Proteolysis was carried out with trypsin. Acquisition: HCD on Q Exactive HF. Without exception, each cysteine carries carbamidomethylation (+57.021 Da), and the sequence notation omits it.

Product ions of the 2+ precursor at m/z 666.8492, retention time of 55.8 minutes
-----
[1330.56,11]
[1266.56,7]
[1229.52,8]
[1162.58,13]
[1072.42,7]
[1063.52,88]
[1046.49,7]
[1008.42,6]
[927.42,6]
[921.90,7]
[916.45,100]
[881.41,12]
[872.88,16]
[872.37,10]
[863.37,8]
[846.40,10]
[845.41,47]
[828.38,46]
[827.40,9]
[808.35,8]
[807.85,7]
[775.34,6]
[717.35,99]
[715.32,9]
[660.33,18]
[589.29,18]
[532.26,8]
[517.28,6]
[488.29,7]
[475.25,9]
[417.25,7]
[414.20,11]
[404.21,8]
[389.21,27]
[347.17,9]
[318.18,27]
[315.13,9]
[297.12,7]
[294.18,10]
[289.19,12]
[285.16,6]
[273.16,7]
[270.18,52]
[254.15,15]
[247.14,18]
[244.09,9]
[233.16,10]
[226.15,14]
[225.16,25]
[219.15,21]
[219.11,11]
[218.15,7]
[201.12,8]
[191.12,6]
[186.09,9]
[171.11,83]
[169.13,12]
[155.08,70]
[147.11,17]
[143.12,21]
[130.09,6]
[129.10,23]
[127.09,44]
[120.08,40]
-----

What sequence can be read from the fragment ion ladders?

In neutral form, the 2+ precursor at m/z 666.8492 has a mass of 1331.684 Da.

y-ion series, C-terminus onward, starting at 19.018 (water plus a proton):
y1 147.11: +128.09 = K
y2 218.15: +71.04 = A
y3 289.19: +71.04 = A
y4 404.21: +115.02 = D
y5 475.25: +71.04 = A
y6 589.29: +114.04 = N
y7 660.33: +71.04 = A
y8 717.35: +57.02 = G
y9 845.41: +128.06 = Q
y10 916.45: +71.04 = A
y11 1063.52: +147.07 = F
y12 1162.58: +99.06 = V
Final y -> MH+: 170.11 = maybe A + V, or G + L/I; order not shown

b series from the N-terminal end, starting value H+ (1.007):
b2 171.11: +170.10 = maybe A + V, or G + L/I; order not shown
b3 270.18: +99.07 = V
b4 417.25: +147.07 = F
b5 488.29: +71.04 = A

Partial sequence: {170.10}VFAQGANADAAK.

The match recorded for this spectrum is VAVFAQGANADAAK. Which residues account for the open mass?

- VA: calculated 170.106, observed 170.10
Total: 1331.683 Da calculated, 1331.684 Da from the precursor.

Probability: 0.99
Identified fragments: immonium F (120.08); y1-H2O (129.10); y1-NH3 (130.09); a2 (143.12); y1 (147.11); b2 (171.11); internal QG (186.09); internal FA-CO (191.12); y2-NH3 (201.12); y2 (218.15); internal FA (219.11); internal VF-CO (219.15); internal VF (247.14); b3 (270.18); y3 (289.19); internal AVF (318.18); internal FAQ (347.17); y4 (404.21); y9-H2O++ (414.20); b4 (417.25); y5 (475.25); b5 (488.29); y11++ (532.26); y6 (589.29); y7 (660.33); y8 (717.35); y9-H2O (827.40); y9-NH3 (828.38); y9 (845.41); y10 (916.45); y11-NH3 (1046.49); y11 (1063.52); y12 (1162.58)